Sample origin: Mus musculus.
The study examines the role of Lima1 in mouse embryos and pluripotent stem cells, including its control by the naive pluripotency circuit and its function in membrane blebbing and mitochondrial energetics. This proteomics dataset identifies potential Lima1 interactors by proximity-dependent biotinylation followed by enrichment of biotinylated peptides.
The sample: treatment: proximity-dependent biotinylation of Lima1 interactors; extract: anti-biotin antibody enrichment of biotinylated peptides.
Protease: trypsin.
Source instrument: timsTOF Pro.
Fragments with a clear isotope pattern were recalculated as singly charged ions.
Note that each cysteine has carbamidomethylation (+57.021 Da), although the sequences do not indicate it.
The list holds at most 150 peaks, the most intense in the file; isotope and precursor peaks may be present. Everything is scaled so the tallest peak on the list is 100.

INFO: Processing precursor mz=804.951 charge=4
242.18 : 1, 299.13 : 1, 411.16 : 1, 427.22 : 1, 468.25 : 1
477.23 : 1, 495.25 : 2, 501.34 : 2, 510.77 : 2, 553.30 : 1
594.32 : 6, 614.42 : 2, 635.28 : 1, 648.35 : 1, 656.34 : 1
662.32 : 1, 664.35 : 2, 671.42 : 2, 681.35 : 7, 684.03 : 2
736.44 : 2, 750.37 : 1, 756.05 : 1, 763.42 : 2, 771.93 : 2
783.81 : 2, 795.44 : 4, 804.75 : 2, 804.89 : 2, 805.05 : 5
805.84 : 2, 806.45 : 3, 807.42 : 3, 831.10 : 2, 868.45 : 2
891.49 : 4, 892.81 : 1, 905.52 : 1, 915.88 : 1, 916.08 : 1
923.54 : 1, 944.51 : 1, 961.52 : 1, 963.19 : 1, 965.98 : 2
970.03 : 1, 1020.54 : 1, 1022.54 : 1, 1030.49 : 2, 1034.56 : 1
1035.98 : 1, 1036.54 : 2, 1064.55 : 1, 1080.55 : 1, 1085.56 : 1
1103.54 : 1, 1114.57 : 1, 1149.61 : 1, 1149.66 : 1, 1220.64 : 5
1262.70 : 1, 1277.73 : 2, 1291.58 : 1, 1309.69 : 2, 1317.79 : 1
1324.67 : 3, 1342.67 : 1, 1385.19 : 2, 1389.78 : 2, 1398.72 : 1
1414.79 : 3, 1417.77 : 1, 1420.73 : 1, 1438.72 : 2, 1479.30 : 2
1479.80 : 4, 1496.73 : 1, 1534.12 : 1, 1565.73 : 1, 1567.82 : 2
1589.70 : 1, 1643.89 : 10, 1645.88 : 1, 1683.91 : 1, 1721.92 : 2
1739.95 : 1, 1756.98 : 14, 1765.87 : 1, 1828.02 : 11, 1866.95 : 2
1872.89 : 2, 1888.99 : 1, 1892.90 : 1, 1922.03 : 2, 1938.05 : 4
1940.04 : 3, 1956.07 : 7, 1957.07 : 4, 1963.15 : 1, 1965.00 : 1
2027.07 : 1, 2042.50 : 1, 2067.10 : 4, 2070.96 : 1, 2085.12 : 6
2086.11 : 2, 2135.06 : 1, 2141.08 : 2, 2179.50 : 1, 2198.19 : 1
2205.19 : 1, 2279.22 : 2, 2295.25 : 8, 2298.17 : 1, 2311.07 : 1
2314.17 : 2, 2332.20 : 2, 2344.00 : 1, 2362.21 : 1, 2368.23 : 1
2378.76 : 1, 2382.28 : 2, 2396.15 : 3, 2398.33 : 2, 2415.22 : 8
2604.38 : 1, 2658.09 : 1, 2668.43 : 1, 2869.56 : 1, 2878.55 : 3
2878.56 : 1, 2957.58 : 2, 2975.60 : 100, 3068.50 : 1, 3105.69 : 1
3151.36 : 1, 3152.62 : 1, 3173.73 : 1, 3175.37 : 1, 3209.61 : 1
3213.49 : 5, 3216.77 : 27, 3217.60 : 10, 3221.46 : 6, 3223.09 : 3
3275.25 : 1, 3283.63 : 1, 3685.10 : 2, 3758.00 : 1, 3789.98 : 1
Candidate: LKPPSNVVSPLEQALTQHGAHGNNLIAVLAK - very high, 99%
Mods: none
Matched intensity: 55%
Backbone bonds with an ion: 18 of 30
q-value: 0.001
Protein: Nucleoporin NUP188 (Nup188, Q6ZQH8)
Residues: 827-857
Observed mass: 3215.775 Da
Stretches of unproven order: L1-K2, P4-V7, G19-A20, G22-L25, A27-K31
Matched peaks:
b2	242.18
int SPLE	427.22
int PLEQ	468.25
int PPSNV	495.25
y5	501.34
int PPSNVV	594.32
y6	614.42
b7	736.44
y15-NH3 2+	763.42
y15 2+	771.93
y19-NH3 2+	970.03
b20 2+	1034.56
y11	1149.66
y13	1277.73
b13	1389.78
y14	1414.79
y29-H2O 2+	1479.30
y29-H2O 2+ isotope	1479.80
y16	1643.89
y17-NH3	1739.95
y17	1756.98
y18	1828.02
b18-H2O	1922.03
y19-H2O	1938.05
y19	1956.07
y19 isotope	1957.07
y20-H2O	2067.10
y20	2085.12
y20 isotope	2086.11
y21	2198.19
b21	2205.19
y22	2295.25
y23	2382.28
y28	2878.56
y29-H2O	2957.58
y29	2975.60
precursor	3216.77